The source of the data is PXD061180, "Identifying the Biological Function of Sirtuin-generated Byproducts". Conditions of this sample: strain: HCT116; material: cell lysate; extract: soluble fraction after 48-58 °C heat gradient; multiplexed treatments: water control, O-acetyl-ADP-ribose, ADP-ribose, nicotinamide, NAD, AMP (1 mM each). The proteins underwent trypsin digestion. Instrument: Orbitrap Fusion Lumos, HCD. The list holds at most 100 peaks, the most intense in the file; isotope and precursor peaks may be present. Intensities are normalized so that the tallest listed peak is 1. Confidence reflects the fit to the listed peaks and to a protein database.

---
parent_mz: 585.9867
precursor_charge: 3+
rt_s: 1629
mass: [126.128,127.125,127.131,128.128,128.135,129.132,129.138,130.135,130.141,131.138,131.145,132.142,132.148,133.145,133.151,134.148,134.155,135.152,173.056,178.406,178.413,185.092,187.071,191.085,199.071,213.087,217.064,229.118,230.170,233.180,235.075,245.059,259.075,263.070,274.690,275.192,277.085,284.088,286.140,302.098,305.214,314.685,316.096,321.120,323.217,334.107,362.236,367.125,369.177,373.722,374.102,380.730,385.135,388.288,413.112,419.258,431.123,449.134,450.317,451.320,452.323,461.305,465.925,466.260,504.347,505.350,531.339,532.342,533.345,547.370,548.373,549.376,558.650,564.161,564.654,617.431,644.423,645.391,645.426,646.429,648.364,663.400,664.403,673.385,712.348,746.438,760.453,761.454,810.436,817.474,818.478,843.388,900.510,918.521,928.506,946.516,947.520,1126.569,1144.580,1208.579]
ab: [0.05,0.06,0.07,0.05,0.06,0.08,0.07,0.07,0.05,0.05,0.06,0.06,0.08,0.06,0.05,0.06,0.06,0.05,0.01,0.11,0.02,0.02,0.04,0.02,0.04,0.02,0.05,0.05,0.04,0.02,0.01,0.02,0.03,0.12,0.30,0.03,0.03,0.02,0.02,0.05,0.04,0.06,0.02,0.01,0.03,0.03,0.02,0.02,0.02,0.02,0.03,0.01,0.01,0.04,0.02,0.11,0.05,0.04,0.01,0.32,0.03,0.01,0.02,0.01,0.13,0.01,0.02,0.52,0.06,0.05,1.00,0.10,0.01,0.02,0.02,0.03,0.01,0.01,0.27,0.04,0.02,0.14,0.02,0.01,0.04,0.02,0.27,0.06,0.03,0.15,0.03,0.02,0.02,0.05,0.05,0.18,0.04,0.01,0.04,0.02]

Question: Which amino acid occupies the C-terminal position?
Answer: Lysine, symbol K.

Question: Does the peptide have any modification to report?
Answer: Yes: a TMTpro tag on the N-terminus, oxidation on M8 and a TMTpro tag on K11.

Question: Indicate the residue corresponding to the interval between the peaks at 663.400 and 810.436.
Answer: The gap is 147.036, which matches methionine (M) with oxidation, residue mass 147.035.

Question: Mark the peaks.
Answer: 126.128 reporter ion | 127.125 reporter ion | 127.131 reporter ion | 128.128 reporter ion | 128.135 reporter ion | 129.132 reporter ion | 129.138 reporter ion | 130.135 reporter ion | 130.141 reporter ion | 131.138 reporter ion | 131.145 reporter ion | 132.142 reporter ion | 132.148 reporter ion | 133.145 reporter ion | 133.151 reporter ion | 134.148 reporter ion | 134.155 reporter ion | 135.152 reporter ion | 173.056 internal DG | 185.092 internal DP-CO | 187.071 internal GE | 213.087 internal DP | 229.118 internal LD | 235.075 internal M(+15.99)D-CO | 259.075 internal EM(+15.99)-H2O | 263.070 internal M(+15.99)D | 274.690 y2²⁺ | 275.192 y2²⁺ iso1 | 277.085 internal EM(+15.99) | 284.088 internal DGE-H2O | 286.140 internal LDG | 302.098 internal DGE | 305.214 whole tag | 316.096 internal GEM(+15.99)-H2O | 334.107 internal GEM(+15.99) | 362.236 b1 | 419.258 b2 | 449.134 internal DGEM(+15.99) | 451.320 y1 | 452.323 y1 iso1 | 504.347 a3 | 505.350 a3 iso1 | 532.342 b3 | 533.345 b3 iso1 | 548.373 y2 | 549.376 y2 iso1 | 564.654 parent-CH4SO³⁺ | 617.431 a4 | 645.391 y3-H2O | 645.426 b4 | 646.429 b4 iso1 | 663.400 y3 | 664.403 y3 iso1 | 746.438 y4-CH4SO | 760.453 b5 | 761.454 b5 iso1 | 810.436 y4 | 817.474 b6 | 818.478 b6 iso1 | 918.521 a7 | 928.506 b7-H2O | 946.516 b7 | 947.520 b7 iso1 | 1144.580 b9-CH4SO | 1208.579 b9

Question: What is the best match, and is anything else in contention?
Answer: (+304.21)-GGILDGEM(+15.99)DPK(+304.21) (99%)

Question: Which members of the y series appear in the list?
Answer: y1, y2, y3 and y4.

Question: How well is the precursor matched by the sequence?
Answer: theoretical_mz=585.9863; error=+0.7 ppm.

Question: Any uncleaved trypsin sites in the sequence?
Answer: Missed cleavages: none.